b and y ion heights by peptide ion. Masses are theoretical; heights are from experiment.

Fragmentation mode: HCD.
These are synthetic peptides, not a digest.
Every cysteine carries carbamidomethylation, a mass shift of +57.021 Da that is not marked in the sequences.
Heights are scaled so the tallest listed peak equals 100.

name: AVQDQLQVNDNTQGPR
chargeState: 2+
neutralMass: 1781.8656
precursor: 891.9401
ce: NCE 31
m_z: [171.113, 175.119, 272.172, 299.171, 329.193, 414.198, 457.252, 542.257, 558.299, 564.773, 621.315, 655.341, 672.342, 783.400, 787.369, 882.468, 901.412, 996.511, 1000.481, 1128.539, 1225.581, 1241.623, 1369.682, 1454.687, 1484.709, 1612.767]
rel_int: [24, 9, 13, 25, 37, 16, 17, 15, 15, 1, 1, 29, 30, 8, 21, 3, 100, 1, 86, 74, 1, 46, 8, 1, 20, 1]
label: ["b(2)", "y(1)", "y(2)", "b(3)", "y(3)", "b(4)", "y(4)", "b(5)", "y(5)", "y(10)^2", "y(11)^2", "b(6)", "y(6)", "b(7)", "y(7)", "b(8)", "y(8)", "b(9)", "y(9)", "y(10)", "b(11)", "y(11)", "y(12)", "b(13)", "y(13)", "y(14)"]

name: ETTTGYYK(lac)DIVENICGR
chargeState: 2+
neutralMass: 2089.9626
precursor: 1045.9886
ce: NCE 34
m_z: [175.119, 231.098, 232.140, 490.214, 653.278, 816.341, 1658.784]
rel_int: [100, 34, 69, 12, 18, 12, 80]
label: ["y(1)", "b(2)", "y(2)", "b(5)", "b(6)", "b(7)", "y(13)"]

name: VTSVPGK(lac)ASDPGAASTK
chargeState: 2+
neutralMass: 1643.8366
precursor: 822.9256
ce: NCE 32
m_z: [147.113, 201.123, 248.160, 288.155, 335.193, 387.224, 406.230, 450.245, 477.267, 484.277, 534.288, 541.298, 552.780, 581.291, 629.817, 631.341, 679.352, 741.414, 746.368, 833.400, 904.437, 1014.510, 1104.553, 1161.575, 1258.627, 1357.696, 1444.728]
rel_int: [4, 26, 5, 13, 9, 5, 5, 1, 1, 1, 1, 1, 3, 1, 68, 100, 2, 1, 6, 17, 20, 1, 2, 9, 73, 1, 2]
label: ["y(1)", "b(2)", "y(2)", "b(3)", "y(3)", "b(4)", "y(4)", "b(9)^2", "y(5)", "b(5)", "y(6)", "b(6)", "y(11)^2", "y(12)^2", "y(13)^2", "y(7)", "y(14)^2", "b(7)", "y(8)", "y(9)", "y(10)", "b(10)", "y(11)", "y(12)", "y(13)", "y(14)", "y(15)"]

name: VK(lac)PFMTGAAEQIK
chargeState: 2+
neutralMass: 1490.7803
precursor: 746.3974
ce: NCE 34
m_z: [147.113, 260.197, 300.192, 388.255, 397.245, 417.215, 474.745, 517.298, 544.313, 548.279, 588.335, 596.805, 659.372, 696.863, 716.394, 817.441, 948.482, 1095.550, 1192.603]
rel_int: [4, 3, 34, 4, 1, 1, 1, 7, 1, 1, 9, 8, 5, 4, 16, 25, 29, 14, 100]
label: ["y(1)", "y(2)", "b(2)", "y(3)", "b(3)", "b(7)^2", "y(9)^2", "y(4)", "b(4)", "y(10)^2", "y(5)", "y(11)^2", "y(6)", "y(12)^2", "y(7)", "y(8)", "y(9)", "y(10)", "y(11)"]